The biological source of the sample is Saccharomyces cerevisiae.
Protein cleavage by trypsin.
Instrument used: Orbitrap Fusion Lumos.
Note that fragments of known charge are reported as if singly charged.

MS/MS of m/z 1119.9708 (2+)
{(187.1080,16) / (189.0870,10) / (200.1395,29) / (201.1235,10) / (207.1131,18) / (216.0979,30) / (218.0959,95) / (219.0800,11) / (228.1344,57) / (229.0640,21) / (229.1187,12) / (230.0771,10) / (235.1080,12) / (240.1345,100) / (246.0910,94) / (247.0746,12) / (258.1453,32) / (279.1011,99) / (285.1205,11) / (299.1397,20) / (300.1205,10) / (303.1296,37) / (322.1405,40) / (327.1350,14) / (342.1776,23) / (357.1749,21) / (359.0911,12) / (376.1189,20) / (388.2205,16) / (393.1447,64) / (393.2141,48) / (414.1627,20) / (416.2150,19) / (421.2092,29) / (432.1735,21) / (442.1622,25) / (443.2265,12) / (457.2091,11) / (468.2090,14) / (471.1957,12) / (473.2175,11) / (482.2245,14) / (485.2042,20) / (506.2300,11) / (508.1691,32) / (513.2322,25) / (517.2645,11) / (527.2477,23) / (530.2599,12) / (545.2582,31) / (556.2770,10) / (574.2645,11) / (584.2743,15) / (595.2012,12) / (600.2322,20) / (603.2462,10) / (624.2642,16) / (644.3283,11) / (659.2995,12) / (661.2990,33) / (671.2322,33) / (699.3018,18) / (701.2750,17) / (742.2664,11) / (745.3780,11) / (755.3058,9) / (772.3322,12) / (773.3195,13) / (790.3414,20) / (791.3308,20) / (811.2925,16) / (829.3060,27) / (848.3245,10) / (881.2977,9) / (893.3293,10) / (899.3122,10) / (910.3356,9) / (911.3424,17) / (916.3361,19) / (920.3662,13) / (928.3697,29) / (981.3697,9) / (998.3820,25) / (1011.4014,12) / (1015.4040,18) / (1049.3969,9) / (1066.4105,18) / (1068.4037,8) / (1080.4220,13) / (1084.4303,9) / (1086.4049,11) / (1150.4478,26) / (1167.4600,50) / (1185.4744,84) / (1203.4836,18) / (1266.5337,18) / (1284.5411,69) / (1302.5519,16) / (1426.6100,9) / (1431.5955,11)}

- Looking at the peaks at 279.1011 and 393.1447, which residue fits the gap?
  Difference 114.0436, in line with asparagine (N) (residue mass 114.0429).

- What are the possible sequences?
  VSAYYDNDSSTVESTNINME
Reliability: 0.99

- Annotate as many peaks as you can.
  240.1345 b3-H2O; 279.1011 y2; 1185.4744 b11-H2O; 1284.5411 b12-H2O; 393.1447 y3; 393.2141 a4; 322.1405 internal-SAY; 303.1296 internal-STN; 508.1691 internal-YDND; 258.1453 b3; 421.2092 b4; 928.3697 b8; 998.3820 b9-NH3; 442.1622 internal-YYD; 342.1776 internal-NIN; 432.1735 internal-ESTN; 485.2042 internal-SAYY; 376.1189 y3-NH3; 791.3308 y7-NH3; 790.3414 y7-H2O; 416.2150 internal-STNI; 699.3018 b6; 1015.4040 b9; 1203.4836 b11; 911.3424 b8-NH3; 1302.5519 b12; 187.1080 b2; 584.2743 b5; 920.3662 y8-NH3; 443.2265 internal-TNIN; 473.2175 internal-NINM; 285.1205 internal-STN-H2O; 506.2300 y4; 1431.5955 b13; 603.2462 y5-NH3; 556.2770 a5; 1426.6100 y13; 1084.4303 b10-H2O

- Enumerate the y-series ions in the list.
  y2, y3, y4 and y13.